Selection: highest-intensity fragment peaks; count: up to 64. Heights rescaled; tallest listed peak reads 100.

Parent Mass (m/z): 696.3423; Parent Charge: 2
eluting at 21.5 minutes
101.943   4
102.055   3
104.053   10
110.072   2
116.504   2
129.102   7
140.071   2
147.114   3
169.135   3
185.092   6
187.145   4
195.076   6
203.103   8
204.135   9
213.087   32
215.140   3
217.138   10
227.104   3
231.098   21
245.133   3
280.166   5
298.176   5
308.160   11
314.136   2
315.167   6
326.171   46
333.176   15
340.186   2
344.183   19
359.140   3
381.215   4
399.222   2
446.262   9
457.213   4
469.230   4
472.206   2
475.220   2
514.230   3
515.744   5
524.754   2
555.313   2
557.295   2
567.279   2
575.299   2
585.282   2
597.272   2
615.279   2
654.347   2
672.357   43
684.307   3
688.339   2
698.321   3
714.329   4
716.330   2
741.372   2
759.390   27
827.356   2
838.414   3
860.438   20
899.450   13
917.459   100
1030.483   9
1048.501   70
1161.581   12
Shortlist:
1. ETIMGTSPEIEGK: 99%
PTMs: none | Calculated monoisotopic mass: 1390.6650 Da | Intensity explained: 87% | Bond coverage: 11 of 12 | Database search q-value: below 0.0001 | Organism: Methanococcus maripaludis | Measured neutral mass: 1390.670 Da | Order taken from the database: E1-T2
Explained peaks: a(1) = 102.055 | immonium M = 104.053 | y(1)-H2O = 129.102 | y(1) = 147.114 | int. SP = 185.092 | int. TI-CO = 187.145 | a(2) = 203.103 | y(2) = 204.135 | b(2)-H2O = 213.087 | int. TI = 215.140 | int. IM-CO = 217.138 | int. PE = 227.104 | b(2) = 231.098 | int. IM = 245.133 | int. SPE = 314.136 | y(3)-H2O = 315.167 | b(3)-H2O = 326.171 | y(3) = 333.176 | int. PEI = 340.186 | b(3) = 344.183 | y(4) = 446.262 | b(4)-H2O = 457.213 | int. PEIE = 469.230 | b(4) = 475.220 | b(5)-H2O = 514.230 | y(10)-H2O 2+ = 515.744 | y(10) 2+ = 524.754 | y(5)-H2O = 557.295 | y(5) = 575.299 | b(6)-H2O = 615.279 | y(6)-H2O = 654.347 | y(6) = 672.357 | y(7)-H2O = 741.372 | y(7) = 759.390 | y(8) = 860.438 | y(9)-H2O = 899.450 | y(9) = 917.459 | y(10)-H2O = 1030.483 | y(10) = 1048.501 | y(11) = 1161.581

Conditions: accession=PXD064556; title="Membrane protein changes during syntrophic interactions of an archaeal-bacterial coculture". Species in the dataset: Nitratidesulfovibrio vulgaris str. Hildenborough and Methanococcus maripaludis S2. Experimental condition: treatment: monoculture; material: whole cells; medium: CCMA medium, anaerobic, 37 °C; time: stationary phase. Digest: trypsin. Fragmentation was carried out by HCD, with Orbitrap Exploris 480 as the instrument.